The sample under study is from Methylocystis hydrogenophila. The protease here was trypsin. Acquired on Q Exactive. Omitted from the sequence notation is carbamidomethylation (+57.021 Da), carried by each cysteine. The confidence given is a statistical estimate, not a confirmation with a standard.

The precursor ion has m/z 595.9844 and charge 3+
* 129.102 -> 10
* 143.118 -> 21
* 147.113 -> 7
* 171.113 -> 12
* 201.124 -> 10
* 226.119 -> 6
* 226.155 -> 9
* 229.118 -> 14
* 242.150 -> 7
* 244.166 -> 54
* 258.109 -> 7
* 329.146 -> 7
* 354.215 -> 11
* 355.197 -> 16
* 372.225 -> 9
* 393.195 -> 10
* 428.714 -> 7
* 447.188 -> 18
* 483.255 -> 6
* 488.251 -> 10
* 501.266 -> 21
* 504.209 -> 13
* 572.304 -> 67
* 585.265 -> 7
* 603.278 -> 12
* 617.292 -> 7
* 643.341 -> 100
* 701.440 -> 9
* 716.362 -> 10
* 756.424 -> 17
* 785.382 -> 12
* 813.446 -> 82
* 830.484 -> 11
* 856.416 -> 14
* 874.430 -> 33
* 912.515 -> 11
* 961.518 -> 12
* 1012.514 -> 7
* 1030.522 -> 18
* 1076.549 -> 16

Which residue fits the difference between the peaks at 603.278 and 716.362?
The peaks are 113.084 apart, matching leucine or isoleucine (L/I) with residue mass 113.084.

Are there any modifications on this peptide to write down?
No, none to report.

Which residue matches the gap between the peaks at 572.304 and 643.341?
Delta = 71.037; match: alanine (A) (residue mass 71.037).

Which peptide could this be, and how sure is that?
VGPAYDISAVGLAAEQPK, very high

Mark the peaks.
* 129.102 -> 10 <a2>
* 143.118 -> 21 <internal-AV-CO>
* 147.113 -> 7 <y1>
* 171.113 -> 12 <internal-AV>
* 201.124 -> 10 <internal-IS>
* 226.119 -> 6 <internal-QP>
* 226.155 -> 9 <a3>
* 229.118 -> 14 <internal-DI>
* 242.150 -> 7 <internal-GLA>
* 244.166 -> 54 <y2>
* 258.109 -> 7 <internal-EQ>
* 329.146 -> 7 <internal-AEQ>
* 354.215 -> 11 <y3-H2O>
* 355.197 -> 16 <y3-NH3>
* 372.225 -> 9 <y3>
* 393.195 -> 10 <unknown>
* 428.714 -> 7 <unknown>
* 447.188 -> 18 <internal-PAYD>
* 483.255 -> 6 <y4-H2O>
* 488.251 -> 10 <b5>
* 501.266 -> 21 <y4>
* 504.209 -> 13 <unknown>
* 572.304 -> 67 <y5>
* 585.265 -> 7 <b6-H2O>
* 603.278 -> 12 <b6>
* 617.292 -> 7 <unknown>
* 643.341 -> 100 <y6>
* 701.440 -> 9 <unknown>
* 716.362 -> 10 <b7>
* 756.424 -> 17 <y7>
* 785.382 -> 12 <b8-H2O>
* 813.446 -> 82 <y8>
* 830.484 -> 11 <unknown>
* 856.416 -> 14 <b9-H2O>
* 874.430 -> 33 <b9>
* 912.515 -> 11 <y9>
* 961.518 -> 12 <unknown>
* 1012.514 -> 7 <b11-H2O>
* 1030.522 -> 18 <b11>
* 1076.549 -> 16 <unknown>